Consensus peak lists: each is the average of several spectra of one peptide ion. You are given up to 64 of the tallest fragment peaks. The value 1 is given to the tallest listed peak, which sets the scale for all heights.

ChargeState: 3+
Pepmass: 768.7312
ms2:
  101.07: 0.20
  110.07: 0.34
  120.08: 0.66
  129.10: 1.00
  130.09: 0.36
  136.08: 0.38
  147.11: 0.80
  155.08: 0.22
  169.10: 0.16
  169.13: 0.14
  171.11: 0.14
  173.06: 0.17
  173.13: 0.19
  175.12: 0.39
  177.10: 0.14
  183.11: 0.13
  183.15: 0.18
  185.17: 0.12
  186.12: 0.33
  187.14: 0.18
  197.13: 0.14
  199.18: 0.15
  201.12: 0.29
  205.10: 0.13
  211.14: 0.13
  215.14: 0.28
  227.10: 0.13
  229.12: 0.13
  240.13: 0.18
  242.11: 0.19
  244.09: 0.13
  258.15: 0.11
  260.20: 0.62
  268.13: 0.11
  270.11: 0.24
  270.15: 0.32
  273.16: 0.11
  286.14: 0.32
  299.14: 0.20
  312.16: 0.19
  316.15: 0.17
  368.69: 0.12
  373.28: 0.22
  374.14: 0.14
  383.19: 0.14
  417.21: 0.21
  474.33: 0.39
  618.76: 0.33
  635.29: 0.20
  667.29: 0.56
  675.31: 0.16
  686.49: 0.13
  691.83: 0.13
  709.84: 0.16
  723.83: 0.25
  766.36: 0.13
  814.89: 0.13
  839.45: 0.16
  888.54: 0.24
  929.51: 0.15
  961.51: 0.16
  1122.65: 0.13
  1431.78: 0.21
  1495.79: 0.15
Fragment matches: y1 = 147.11 | y2 = 260.20 | y3 = 373.28 | y3²⁺ = 187.14 | y4 = 474.33 | y6 = 686.49 | y8 = 888.54 | y10 = 1122.65 | y13 = 1495.79 | y18²⁺ = 961.51 | b2 = 173.06 | b3 = 286.14 | b4 = 383.19 | y1-H2O = 129.10 | y1-NH3 = 130.09 | y13-CH4SO = 1431.78 | y18-CH4SO²⁺ = 929.51 | b3-H2O = 268.13 | a3 = 258.15 | int. PGS = 242.11 | int. SGK = 273.16 | int. PGSG = 299.14 | int. SDL = 316.15 | int. PEM[+15.9949] = 374.14 | imm Y = 136.08
Peptide: GDLPPGSGKPEM[+15.9949]YASDLVTLLK
Confidence: near certain, 99%
Mods: oxidation on M12 | Calculated mass: 2303.1719 Da | Intensity explained: 45% | Backbone bonds with an ion: 11 of 21 | Source protein: 5,10-methylenetetrahydrofolate reductase (metF, P0AEZ1) | Organism: Escherichia coli

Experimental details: The sample was obtained from Escherichia coli. Which fragmentation method? HCD.